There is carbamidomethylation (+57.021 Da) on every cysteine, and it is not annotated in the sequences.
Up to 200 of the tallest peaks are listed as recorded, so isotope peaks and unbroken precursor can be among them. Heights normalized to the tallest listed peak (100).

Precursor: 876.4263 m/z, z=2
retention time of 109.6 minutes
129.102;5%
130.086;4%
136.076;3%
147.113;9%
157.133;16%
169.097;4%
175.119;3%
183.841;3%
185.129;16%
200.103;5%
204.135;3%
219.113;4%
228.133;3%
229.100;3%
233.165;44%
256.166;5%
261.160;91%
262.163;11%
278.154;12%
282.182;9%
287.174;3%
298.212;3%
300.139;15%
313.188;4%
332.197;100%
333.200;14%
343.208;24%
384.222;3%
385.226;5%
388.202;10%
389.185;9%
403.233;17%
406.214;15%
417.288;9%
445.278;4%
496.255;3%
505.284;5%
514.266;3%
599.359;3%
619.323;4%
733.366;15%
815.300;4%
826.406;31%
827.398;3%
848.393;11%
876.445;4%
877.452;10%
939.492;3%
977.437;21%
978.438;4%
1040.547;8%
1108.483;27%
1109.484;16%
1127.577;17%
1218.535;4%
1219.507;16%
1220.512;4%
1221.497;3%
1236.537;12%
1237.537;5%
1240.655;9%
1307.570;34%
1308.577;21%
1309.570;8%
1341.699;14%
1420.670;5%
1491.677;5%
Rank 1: LFAIAQMEDNNVQMK [99%]
Molecular formula: C75H122N20O24S2; Protein: K+/Cl-Cotransporter (kcc-2, H2KZC3); Neutral mass: 1750.838 Da; Order not shown by the fragments: L1-F2
Interpreted peaks: y1-H2O+ (129.102), y1-NH3+ (130.086), y1+ (147.113), AI-CO internal (157.133), AI internal (185.129), AQ internal (200.103), FA internal (219.113), VQ internal (228.133), a2+ (233.165), AIA internal (256.166), b2+ (261.160), b2+ isotope (262.163), y2+ (278.154), IAQ internal (313.188), b3+ (332.197), b3+ isotope (333.200), AIAQ internal (384.222), y3-H2O+ (388.202), y3-NH3+ (389.185), FAIA internal (403.233), y3+ (406.214), a4+ (417.288), b4+ (445.278), y4+ (505.284), y5+ (619.323), y6+ (733.366), y7+ (848.393), y8+ (977.437), y8+ isotope (978.438), y9+ (1108.483), y9+ isotope (1109.484), y10-H2O+ (1218.535), y10-NH3+ (1219.507), y10-NH3+ isotope (1220.512), y10+ (1236.537), y10+ isotope (1237.537), y11+ (1307.570), y11+ isotope (1308.577), y11+ 2nd isotope (1309.570), y12+ (1420.670)

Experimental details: The analysed material came from Caenorhabditis elegans. Conditions of this sample: material: whole animals, neuronal proteins labelled by TurboID; genotype: pan-neuronal pkc-1(A160E) gain of function; pan-neuronal TurboID; time: young adult; extract: streptavidin-enriched proteins, total peptides. The sample was digested using trypsin. Instrument: Q Exactive HF (fragmentation by HCD).